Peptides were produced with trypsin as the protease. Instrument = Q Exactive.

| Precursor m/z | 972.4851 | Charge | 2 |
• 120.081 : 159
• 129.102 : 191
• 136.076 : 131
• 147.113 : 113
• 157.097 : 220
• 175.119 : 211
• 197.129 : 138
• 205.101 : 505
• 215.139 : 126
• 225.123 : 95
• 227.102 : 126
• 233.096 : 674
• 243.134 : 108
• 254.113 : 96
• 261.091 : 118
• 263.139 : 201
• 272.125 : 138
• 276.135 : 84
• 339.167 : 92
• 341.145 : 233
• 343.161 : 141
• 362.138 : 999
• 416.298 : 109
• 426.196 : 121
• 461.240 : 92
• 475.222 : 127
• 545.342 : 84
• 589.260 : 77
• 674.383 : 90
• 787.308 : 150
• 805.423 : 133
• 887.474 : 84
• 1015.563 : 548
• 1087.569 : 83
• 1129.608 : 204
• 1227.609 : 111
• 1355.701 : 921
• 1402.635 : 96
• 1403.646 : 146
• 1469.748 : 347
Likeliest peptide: unknown